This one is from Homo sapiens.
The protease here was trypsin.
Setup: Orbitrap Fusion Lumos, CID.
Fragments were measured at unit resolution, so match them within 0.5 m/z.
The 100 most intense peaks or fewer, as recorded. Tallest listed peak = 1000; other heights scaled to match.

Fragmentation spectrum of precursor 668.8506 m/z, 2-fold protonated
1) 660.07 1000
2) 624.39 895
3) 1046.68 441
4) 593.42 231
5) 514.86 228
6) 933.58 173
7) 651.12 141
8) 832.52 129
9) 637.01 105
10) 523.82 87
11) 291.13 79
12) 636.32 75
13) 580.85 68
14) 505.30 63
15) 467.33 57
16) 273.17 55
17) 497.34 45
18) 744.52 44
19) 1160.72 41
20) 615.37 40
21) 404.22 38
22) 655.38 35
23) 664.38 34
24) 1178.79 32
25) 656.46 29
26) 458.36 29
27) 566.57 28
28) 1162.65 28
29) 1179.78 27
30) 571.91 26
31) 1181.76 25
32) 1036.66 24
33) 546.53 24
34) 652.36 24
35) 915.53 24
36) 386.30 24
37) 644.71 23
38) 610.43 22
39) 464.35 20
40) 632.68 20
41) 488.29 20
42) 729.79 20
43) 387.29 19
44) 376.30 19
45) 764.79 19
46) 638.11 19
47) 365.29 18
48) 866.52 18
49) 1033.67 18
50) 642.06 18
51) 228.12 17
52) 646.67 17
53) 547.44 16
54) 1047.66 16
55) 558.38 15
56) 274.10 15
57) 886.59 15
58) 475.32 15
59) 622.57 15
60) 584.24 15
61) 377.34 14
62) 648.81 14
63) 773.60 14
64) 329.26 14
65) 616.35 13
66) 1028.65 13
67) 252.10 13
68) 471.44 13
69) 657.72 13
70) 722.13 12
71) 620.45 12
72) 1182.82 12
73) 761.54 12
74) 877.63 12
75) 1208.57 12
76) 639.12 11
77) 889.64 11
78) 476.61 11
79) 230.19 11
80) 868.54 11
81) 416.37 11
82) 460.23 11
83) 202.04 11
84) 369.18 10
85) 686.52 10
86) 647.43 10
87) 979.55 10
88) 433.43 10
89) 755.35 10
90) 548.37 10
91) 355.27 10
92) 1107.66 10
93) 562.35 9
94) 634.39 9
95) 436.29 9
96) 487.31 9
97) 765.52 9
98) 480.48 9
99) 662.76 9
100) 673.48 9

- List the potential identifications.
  {"(tmt)-SFEAPATINSA": 0.99}

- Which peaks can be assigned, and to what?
  660.07 p-18(2+), 1046.68 b8, 593.42 b3, 933.58 b7, 832.52 b6, 291.13 y3, 505.30 y5, 273.17 y3-18, 744.52 y8, 1160.72 b9, 404.22 y4, 655.38 y7-18, 664.38 b4, 915.53 b7-18, 386.30 y4-18, 464.35 b2, 1047.66 b8 M+1

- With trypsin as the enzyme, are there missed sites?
  Missed cleavages: none.

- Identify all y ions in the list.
  y3, y4, y5 and y8.

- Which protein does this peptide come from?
  Serine-threonine kinase receptor-associated protein (STRAP, Q9Y3F4), residues 219 to 229.